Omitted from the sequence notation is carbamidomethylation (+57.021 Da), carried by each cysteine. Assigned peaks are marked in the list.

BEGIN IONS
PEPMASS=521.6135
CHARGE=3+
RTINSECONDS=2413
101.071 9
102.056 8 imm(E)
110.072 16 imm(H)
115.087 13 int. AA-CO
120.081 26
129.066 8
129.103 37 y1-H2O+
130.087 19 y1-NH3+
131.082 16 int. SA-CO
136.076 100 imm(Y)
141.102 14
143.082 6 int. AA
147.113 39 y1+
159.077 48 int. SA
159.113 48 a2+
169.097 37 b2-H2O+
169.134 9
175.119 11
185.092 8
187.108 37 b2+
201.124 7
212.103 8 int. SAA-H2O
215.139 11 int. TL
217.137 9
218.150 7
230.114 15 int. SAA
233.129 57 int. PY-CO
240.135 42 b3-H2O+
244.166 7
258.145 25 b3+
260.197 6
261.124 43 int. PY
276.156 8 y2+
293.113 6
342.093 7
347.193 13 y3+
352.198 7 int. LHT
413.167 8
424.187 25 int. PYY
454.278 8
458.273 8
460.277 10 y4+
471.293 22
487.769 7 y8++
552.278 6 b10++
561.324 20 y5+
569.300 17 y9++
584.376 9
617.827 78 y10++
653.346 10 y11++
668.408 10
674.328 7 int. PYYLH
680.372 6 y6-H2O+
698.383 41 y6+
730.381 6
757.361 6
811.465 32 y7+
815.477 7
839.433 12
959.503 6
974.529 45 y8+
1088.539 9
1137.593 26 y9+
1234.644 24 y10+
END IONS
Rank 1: VSAAPYYLHTLAEK
Estimated probability: 99%
Chemical formula: C73H111N17O21
Error: +3.0 ppm
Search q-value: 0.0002
Order not shown by the fragments: V1-S2

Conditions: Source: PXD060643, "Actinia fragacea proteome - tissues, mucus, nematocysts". The sample was taken from Actinia fragacea. Experimental condition: extract: SDT buffer protein extract, trypsin digest. The digest was prepared with trypsin. These are HCD spectra acquired on Q Exactive HF.